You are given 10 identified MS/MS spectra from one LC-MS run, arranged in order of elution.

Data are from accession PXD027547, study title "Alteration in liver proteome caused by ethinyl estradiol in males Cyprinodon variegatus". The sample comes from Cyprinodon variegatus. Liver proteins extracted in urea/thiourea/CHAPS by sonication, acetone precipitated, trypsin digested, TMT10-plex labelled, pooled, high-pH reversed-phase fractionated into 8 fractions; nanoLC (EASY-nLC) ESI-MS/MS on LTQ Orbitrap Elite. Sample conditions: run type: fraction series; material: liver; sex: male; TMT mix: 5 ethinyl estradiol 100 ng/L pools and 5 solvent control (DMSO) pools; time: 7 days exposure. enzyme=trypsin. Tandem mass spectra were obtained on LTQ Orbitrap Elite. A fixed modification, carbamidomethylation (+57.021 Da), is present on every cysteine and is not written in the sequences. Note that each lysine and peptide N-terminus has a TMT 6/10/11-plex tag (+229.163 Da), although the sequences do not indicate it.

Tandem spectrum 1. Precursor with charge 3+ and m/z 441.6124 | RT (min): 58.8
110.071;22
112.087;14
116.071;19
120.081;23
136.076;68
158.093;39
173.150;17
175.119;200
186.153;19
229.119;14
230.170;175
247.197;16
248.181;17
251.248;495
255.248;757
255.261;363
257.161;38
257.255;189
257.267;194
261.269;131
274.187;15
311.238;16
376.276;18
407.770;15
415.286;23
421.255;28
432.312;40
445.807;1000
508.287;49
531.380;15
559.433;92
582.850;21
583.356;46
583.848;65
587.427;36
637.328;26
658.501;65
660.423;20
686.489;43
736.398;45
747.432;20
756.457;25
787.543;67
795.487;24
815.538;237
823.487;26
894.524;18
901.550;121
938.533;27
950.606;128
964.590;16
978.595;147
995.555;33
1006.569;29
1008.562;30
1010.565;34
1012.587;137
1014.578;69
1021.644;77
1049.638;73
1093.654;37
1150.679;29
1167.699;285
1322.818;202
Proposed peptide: KVEYAVR
Est. probability: 99%
Other candidates: nothing close
Monoisotopic mass: 1321.8124 Da
Taxon: Cyprinodon variegatus
Observed mass: 1321.815 Da
Peaks accounted for: 112.087 Imm-R-NH3; 136.076 Imm-Y; 158.093 y(1)-NH3; 175.119 y(1); 230.170 intact tag; 257.161 y(2)-NH3; 274.187 y(2); 508.287 y(4); 559.433 a(1); 587.427 b(1); 637.328 y(5); 658.501 a(2); 686.489 b(2); 736.398 y(6); 787.543 a(3); 815.538 b(3); 950.606 a(4); 978.595 b(4); 1021.644 a(5); 1049.638 b(5); 1322.818 prec

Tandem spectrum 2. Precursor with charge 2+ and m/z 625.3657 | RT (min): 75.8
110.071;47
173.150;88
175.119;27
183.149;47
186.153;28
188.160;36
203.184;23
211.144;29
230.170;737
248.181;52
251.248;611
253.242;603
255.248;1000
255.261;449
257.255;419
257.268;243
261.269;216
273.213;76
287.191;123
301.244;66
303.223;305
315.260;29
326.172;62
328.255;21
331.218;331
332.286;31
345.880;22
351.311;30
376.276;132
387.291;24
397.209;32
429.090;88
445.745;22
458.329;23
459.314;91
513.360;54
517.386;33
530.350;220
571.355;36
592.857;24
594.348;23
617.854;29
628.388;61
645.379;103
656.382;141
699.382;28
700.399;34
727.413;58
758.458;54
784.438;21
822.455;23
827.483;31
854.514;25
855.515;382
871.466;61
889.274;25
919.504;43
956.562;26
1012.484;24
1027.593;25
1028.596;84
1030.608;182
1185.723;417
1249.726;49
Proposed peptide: TPLDAM(ox)K
Est. probability: 90%
Other candidates: nothing close
Monoisotopic mass: 1248.7154 Da
Taxon: Cyprinodon variegatus
Observed mass: 1248.717 Da
Peaks accounted for: 230.170 intact tag; 303.223 a(1); 331.218 b(1); 376.276 y(1); 459.314 y(2)-CH4SO; 513.360 a(3); 530.350 y(3)-CH4SO; 594.348 y(3); 628.388 a(4); 645.379 y(4)-CH4SO; 656.382 b(4); 727.413 b(5); 758.458 y(5)-CH4SO; 822.455 y(5); 855.515 y(6)-CH4SO; 919.504 y(6); 1249.726 prec

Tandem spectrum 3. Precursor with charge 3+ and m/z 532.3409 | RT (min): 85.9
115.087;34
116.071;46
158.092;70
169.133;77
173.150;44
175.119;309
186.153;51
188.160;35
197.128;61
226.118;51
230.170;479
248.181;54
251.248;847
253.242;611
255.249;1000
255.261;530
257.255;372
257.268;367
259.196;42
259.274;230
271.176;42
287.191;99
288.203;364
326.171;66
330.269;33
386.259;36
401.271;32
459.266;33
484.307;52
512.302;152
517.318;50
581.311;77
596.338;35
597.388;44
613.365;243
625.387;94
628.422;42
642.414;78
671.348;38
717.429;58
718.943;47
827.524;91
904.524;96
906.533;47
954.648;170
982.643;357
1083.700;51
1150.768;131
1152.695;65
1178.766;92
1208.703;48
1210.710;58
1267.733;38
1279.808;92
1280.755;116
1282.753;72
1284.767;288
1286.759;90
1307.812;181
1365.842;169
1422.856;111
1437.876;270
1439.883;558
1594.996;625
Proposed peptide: GPQLKPVELR
Est. probability: 99%
Other candidates: nothing close
Monoisotopic mass: 1593.9972 Da
Taxon: Cyprinodon variegatus
Observed mass: 1594.001 Da
Peaks accounted for: 158.092 y(1)-NH3; 175.119 y(1); 230.170 intact tag; 259.196 a(1); 271.176 y(2)-NH3; 287.191 b(1); 288.203 y(2); 326.171 internal PVE; 484.307 a(3); 512.302 b(3); 596.338 y(5)-NH3; 597.388 a(4); 613.365 y(5); 625.387 b(4); 954.648 a(5); 982.643 b(5); 1083.700 y(7); 1150.768 a(7); 1178.766 b(7); 1279.808 a(8); 1307.812 b(8); 1594.996 prec

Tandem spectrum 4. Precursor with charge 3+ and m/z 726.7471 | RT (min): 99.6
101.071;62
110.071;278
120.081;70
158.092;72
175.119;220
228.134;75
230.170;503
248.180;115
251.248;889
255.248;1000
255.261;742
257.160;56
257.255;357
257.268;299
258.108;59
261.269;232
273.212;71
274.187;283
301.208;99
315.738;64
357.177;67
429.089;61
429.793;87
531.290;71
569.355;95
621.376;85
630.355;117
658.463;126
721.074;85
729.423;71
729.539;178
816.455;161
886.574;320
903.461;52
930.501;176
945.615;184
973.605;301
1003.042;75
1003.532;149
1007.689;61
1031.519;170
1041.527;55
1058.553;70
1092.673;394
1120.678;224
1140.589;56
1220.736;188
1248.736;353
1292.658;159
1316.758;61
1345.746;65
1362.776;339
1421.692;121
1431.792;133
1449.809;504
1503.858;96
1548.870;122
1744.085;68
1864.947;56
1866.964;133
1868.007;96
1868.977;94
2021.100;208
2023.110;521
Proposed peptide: AKVESFQNSVVQEVR
Est. probability: 99%
Other candidates: nothing close
Monoisotopic mass: 2177.2210 Da
Taxon: Cyprinodon variegatus
Observed mass: 2177.219 Da
Peaks accounted for: 101.071 Imm-Q; 120.081 Imm-F; 158.092 y(1)-NH3; 175.119 y(1); 230.170 intact tag; 257.160 y(2)-NH3; 273.212 a(1); 274.187 y(2); 301.208 b(1); 357.177 internal VQE; 531.290 y(4); 630.355 y(5); 658.463 b(2); 721.074 prec-NH3³⁺; 729.423 y(6); 729.539 a(3); 816.455 y(7); 886.574 b(4); 930.501 y(8); 945.615 a(5); 973.605 b(5); 1041.527 y(9)-NH3; 1058.553 y(9); 1092.673 a(6); 1120.678 b(6); 1220.736 a(7); 1248.736 b(7); 1292.658 y(11); 1345.746 b(8)-NH3; 1362.776 b(8); 1421.692 y(12); 1431.792 b(9)-H2O; 1449.809 b(9); 1548.870 b(10)

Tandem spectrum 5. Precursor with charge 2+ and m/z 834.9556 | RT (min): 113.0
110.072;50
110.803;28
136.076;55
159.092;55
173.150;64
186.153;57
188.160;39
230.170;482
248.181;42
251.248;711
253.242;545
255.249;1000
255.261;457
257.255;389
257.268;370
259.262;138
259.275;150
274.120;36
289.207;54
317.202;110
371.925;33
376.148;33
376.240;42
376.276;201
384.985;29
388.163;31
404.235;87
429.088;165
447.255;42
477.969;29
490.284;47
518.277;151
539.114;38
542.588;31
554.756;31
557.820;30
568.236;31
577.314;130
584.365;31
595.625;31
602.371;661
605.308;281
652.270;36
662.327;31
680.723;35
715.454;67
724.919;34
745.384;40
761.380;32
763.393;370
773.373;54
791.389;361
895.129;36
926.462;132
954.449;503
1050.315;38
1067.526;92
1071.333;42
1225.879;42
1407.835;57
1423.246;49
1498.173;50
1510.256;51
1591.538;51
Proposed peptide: SSNSWYIPEK
Est. probability: 99%
Other candidates: nothing close
Monoisotopic mass: 1667.8925 Da
Taxon: Cyprinodon variegatus
Observed mass: 1667.897 Da
Peaks accounted for: 136.076 Imm-Y; 159.092 Imm-W; 230.170 intact tag; 289.207 a(1); 317.202 b(1); 376.240 a(2); 376.276 y(1); 388.163 internal NSW; 404.235 b(2); 490.284 a(3); 518.277 b(3); 577.314 a(4); 584.365 y(3)-H2O; 602.371 y(3); 605.308 b(4); 715.454 y(4); 763.393 a(5); 773.373 b(5)-H2O; 791.389 b(5); 926.462 a(6); 954.449 b(6); 1067.526 b(7)

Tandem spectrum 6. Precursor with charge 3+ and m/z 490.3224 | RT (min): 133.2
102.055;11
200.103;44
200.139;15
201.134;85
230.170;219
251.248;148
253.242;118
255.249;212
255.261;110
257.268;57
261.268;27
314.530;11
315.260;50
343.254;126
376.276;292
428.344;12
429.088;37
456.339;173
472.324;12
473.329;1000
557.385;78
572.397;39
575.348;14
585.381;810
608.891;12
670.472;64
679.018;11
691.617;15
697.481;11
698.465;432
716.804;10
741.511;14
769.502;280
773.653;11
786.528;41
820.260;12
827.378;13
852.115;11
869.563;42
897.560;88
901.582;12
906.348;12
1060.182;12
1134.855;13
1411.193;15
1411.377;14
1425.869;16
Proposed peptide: LLEIAQVPK
Est. probability: 99%
Other candidates: nothing close
Monoisotopic mass: 1467.9430 Da
Observed mass: 1467.945 Da
Peaks accounted for: 102.055 Imm-E; 200.103 internal AQ; 230.170 intact tag; 315.260 a(1); 343.254 b(1); 376.276 y(1); 428.344 a(2); 456.339 b(2); 473.329 y(2); 557.385 a(3); 572.397 y(3); 585.381 b(3); 670.472 a(4); 698.465 b(4); 741.511 a(5); 769.502 b(5); 869.563 a(6); 897.560 b(6)

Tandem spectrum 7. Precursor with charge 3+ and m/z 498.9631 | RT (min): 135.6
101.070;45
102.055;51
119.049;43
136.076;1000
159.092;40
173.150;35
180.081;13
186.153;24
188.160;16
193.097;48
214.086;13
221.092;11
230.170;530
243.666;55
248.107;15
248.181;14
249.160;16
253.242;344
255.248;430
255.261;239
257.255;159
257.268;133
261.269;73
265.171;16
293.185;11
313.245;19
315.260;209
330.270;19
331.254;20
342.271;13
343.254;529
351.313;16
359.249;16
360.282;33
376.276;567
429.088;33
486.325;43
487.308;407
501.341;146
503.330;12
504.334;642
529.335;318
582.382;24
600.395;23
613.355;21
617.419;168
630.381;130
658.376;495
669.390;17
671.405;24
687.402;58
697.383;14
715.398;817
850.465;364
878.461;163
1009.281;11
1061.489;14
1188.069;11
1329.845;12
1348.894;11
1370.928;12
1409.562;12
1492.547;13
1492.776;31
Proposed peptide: LWEGYLQK
Est. probability: 99%
Other candidates: nothing close
Monoisotopic mass: 1493.8648 Da
Taxon: Cyprinodon variegatus
Observed mass: 1493.867 Da
Peaks accounted for: 101.070 Imm-Q; 102.055 Imm-E; 136.076 Imm-Y; 159.092 Imm-W; 193.097 internal GY-CO; 221.092 internal GY; 230.170 intact tag; 315.260 a(1); 343.254 b(1); 359.249 y(1)-NH3; 376.276 y(1); 486.325 y(2)-H2O; 487.308 y(2)-NH3; 501.341 a(2); 504.334 y(2); 529.335 b(2); 600.395 y(3)-NH3; 617.419 y(3); 630.381 a(3); 658.376 b(3); 687.402 a(4); 697.383 b(4)-H2O; 715.398 b(4); 850.465 a(5); 878.461 b(5)

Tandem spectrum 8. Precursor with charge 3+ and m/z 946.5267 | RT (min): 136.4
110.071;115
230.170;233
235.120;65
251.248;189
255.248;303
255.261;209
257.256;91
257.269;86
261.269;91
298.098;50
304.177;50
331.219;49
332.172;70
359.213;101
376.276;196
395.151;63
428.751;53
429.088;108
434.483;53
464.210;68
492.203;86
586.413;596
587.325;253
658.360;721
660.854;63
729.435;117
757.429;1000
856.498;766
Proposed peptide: EVEAVVPPHCIFASNTSALPIK
Est. probability: 90%
Other candidates: nothing close
Monoisotopic mass: 2836.5563 Da
Taxon: Cyprinodon variegatus
Observed mass: 2836.558 Da
Peaks accounted for: 110.071 Imm-H; 230.170 intact tag; 235.120 internal PH; 298.098 internal HC; 331.219 a(1); 332.172 internal PPH; 359.213 b(1); 376.276 y(1); 395.151 internal PHC; 492.203 internal PPHC; 586.413 y(3); 587.325 b(3); 658.360 b(4); 729.435 a(5); 757.429 b(5); 856.498 b(6)

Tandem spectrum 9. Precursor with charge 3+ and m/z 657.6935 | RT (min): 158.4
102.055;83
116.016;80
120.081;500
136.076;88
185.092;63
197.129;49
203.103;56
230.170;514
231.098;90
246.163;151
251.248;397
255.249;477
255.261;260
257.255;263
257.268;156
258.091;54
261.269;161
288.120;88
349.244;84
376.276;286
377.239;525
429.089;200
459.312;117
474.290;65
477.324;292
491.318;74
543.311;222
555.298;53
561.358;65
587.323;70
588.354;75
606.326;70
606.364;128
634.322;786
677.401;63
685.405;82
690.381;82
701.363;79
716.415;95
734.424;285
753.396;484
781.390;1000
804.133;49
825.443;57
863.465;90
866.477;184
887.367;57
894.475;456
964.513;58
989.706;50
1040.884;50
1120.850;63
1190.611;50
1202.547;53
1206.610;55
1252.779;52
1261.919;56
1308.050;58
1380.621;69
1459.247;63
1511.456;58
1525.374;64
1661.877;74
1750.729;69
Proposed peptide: FPCFLLTEGAETK
Est. probability: 99%
Other candidates: nothing close
Monoisotopic mass: 1970.0589 Da
Taxon: Cyprinodon variegatus
Observed mass: 1970.059 Da
Peaks accounted for: 102.055 Imm-E; 120.081 Imm-F; 203.103 internal TE-CO; 230.170 intact tag; 231.098 internal TE; 258.091 internal PC; 288.120 internal TEG; 349.244 a(1); 376.276 y(1); 377.239 b(1); 459.312 y(2)-H2O; 474.290 b(2); 477.324 y(2); 588.354 y(3)-H2O; 606.326 a(3); 606.364 y(3); 634.322 b(3); 677.401 y(4); 716.415 y(5)-H2O; 734.424 y(5); 753.396 a(4); 781.390 b(4); 863.465 y(6); 866.477 a(5); 894.475 b(5); 964.513 y(7)

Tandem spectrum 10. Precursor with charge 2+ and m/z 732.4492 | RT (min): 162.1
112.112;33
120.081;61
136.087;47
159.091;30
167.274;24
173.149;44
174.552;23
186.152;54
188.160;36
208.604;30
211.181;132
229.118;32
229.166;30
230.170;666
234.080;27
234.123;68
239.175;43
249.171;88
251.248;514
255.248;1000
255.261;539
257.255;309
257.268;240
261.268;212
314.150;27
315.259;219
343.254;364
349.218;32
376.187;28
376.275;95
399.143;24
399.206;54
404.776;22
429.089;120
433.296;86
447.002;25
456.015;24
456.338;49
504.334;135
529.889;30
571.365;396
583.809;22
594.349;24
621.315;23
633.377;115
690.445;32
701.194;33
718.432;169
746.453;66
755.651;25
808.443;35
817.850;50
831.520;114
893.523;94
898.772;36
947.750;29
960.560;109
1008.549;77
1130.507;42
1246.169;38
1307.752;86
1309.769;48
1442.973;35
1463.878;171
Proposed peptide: LIDFLEAGK
Est. probability: 99%
Other candidates: nothing close
Monoisotopic mass: 1462.8801 Da
Observed mass: 1462.884 Da
Peaks accounted for: 120.081 Imm-F; 230.170 intact tag; 315.259 a(1); 343.254 b(1); 376.187 internal IDF; 376.275 y(1); 433.296 y(2); 456.338 b(2); 504.334 y(3); 571.365 b(3); 633.377 y(4); 718.432 b(4); 746.453 y(5); 831.520 b(5); 893.523 y(6); 960.560 b(6); 1008.549 y(7); 1463.878 prec